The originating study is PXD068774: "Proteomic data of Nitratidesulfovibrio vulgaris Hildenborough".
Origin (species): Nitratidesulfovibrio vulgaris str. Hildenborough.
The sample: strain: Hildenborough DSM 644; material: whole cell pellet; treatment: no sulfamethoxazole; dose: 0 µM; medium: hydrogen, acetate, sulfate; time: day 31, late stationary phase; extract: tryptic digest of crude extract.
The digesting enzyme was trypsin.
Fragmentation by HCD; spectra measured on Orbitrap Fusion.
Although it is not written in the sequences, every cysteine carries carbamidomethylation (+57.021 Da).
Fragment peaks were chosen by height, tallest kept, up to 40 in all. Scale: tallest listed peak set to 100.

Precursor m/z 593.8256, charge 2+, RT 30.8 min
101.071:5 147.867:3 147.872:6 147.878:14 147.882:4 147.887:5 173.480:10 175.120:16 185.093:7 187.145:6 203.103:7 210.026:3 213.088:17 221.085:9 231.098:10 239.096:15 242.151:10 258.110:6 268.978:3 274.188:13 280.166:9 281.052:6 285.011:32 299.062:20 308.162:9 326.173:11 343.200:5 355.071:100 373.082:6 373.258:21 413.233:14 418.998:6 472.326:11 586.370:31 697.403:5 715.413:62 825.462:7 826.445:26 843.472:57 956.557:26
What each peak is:
y_1 175.12
y_2 274.19
y_3 373.26
y_4 472.33
y_5 586.37
y_6 715.41
y_7 843.47
y_8 956.56
b_2 231.10
y_6-H2O 697.40
y_7-H2O 825.46
y_7-NH3 826.45
y_7-H2O^2+ 413.23
b_2-H2O 213.09
b_3-H2O 326.17
a_2 203.10
int LQ 242.15
int QE 258.11
int TLQ 343.20
Imm-Q 101.07
Putative IDs: {"ETLQENVVVR": "99%"}
PTMs: none; Elemental formula: C50H87N15O18; From protein: Chaperone protein HtpG (htpG, Q728G0); Position in protein: 331-340; Observed mass: 1185.637 Da; Order taken from the database: E1-T2